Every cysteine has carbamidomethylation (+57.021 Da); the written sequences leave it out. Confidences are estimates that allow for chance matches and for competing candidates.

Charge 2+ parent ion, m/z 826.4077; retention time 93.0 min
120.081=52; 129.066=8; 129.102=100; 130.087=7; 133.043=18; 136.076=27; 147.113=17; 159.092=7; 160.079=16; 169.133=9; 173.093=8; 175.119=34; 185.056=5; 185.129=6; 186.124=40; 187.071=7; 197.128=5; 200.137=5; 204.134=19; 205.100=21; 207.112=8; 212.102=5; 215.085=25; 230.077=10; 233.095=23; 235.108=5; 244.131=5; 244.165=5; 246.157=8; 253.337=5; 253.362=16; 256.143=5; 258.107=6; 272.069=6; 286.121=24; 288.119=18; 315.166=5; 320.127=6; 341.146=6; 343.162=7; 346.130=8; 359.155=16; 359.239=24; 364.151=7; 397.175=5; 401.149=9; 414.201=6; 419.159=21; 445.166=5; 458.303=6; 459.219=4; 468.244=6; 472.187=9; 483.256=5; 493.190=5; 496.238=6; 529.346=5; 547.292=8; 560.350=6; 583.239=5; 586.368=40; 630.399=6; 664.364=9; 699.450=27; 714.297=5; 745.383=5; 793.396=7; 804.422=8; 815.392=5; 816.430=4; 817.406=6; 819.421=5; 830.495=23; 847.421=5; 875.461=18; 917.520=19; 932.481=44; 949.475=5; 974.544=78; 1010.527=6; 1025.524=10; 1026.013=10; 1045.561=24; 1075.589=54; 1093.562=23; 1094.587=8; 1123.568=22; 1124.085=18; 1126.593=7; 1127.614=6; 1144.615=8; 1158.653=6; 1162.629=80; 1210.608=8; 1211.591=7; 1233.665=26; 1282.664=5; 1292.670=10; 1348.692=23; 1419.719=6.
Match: MTADASTGSMIGAVIAR (99%)
PTMs: none
Formula: C67H118N20O24S2
Cleavages seen: 15 of 16
Residues the ladder does not order: M1-T2
Assignments:
175.119 y1 +R
246.157 y2 +A
359.239 y3 +I
458.303 y4 +V
529.346 y5 +A
586.368 y6 +G
699.450 y7 +I
830.495 y8 +M
917.520 y9 +S
974.544 y10 +G
1075.589 y11 +T
1162.629 y12 +S
1233.665 y13 +A
1348.692 y14 +D
1419.719 y15 +A
233.095 b2 +MT
419.159 b4 +AD
1144.615 y12-H2O
215.085 b2-H2O
286.121 b3-H2O
401.149 b4-H2O
472.187 b5-H2O
205.100 a2
817.406 parent-H2O++
129.066 int. GA
173.093 int. TA
185.129 int. IA
187.071 int. AD
258.107 int. ADA
288.119 int. TAD
359.155 int. TADA

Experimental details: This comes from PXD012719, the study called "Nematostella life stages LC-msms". Material from Nematostella vectensis was analysed. Peptides were produced with trypsin as the protease. Data were collected with HCD fragmentation on Q Exactive.